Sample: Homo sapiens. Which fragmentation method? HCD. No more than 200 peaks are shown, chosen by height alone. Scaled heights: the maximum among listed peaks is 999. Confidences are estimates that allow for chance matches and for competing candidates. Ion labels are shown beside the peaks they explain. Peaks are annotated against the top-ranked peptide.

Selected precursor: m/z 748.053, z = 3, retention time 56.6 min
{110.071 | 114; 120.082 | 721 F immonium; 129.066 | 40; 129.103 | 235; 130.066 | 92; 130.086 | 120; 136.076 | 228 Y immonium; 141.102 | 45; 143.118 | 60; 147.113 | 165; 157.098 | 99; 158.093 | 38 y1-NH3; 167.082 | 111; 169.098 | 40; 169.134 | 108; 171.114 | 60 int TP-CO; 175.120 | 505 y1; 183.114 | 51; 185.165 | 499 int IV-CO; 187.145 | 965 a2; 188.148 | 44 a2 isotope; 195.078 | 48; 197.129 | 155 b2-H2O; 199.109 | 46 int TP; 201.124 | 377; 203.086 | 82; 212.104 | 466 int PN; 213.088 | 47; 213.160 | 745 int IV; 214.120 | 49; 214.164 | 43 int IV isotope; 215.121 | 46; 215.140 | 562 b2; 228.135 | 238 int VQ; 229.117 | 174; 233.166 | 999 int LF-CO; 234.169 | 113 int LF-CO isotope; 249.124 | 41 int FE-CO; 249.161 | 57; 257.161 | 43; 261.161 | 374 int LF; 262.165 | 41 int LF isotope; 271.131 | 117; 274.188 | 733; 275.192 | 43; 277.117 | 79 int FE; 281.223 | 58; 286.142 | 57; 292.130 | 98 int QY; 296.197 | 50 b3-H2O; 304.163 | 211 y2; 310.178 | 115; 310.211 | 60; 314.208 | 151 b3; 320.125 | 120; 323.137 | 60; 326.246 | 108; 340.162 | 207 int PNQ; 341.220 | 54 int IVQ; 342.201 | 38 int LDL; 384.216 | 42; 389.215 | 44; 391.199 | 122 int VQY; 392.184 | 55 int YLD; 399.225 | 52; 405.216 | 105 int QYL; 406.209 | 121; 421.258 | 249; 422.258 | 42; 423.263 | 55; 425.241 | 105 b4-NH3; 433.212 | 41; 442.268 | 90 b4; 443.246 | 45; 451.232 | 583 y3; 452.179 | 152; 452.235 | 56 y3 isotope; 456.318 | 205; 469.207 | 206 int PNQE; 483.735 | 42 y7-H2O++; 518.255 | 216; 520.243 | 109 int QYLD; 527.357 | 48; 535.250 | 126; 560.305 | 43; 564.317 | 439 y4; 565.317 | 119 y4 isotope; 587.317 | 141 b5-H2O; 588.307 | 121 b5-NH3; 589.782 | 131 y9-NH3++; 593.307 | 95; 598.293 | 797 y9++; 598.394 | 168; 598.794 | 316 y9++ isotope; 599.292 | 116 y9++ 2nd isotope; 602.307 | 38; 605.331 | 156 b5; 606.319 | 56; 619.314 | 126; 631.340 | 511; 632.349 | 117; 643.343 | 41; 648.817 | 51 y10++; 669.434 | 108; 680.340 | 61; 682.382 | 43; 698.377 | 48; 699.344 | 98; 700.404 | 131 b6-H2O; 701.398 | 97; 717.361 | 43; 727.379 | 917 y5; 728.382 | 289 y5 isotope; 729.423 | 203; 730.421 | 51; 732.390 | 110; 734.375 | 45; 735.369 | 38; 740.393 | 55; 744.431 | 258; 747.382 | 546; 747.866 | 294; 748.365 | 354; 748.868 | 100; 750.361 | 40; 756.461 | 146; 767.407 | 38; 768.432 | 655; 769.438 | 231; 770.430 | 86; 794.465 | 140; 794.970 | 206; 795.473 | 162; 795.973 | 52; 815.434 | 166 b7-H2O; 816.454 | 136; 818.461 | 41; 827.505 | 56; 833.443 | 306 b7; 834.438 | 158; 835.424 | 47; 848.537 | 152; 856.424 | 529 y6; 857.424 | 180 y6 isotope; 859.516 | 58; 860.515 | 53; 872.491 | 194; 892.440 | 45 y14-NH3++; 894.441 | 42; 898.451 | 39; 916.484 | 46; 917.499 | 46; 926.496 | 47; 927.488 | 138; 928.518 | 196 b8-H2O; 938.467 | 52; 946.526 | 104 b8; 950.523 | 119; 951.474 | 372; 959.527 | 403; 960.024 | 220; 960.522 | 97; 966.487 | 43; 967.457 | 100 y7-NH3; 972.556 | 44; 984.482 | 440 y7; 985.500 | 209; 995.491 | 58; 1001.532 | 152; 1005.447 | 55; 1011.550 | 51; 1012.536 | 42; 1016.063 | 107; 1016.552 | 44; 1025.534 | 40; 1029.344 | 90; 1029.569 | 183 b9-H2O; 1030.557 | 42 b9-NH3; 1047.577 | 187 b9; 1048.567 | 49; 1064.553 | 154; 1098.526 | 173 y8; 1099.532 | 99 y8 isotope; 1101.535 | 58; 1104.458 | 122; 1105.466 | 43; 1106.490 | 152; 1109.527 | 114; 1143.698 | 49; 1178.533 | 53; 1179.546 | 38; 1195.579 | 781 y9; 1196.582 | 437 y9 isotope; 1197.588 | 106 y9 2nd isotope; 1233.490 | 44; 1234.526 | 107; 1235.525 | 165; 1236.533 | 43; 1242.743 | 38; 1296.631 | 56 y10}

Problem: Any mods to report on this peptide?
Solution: None to report.

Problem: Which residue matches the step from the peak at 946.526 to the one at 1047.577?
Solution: They sit 101.051 apart, and that matches threonine (T) (residue mass 101.048).

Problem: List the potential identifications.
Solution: TIVQYLDLTPNQEYLFER
Estimated confidence: very high

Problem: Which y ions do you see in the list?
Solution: y1, y2, y3, y4, y5, y6, y7, y8, y9 and y10.

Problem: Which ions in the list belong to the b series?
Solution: b2, b3, b4, b5, b7, b8 and b9.

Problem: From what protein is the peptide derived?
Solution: Transmembrane protein 209 (TMEM209, Q96SK2), residues 396 to 413.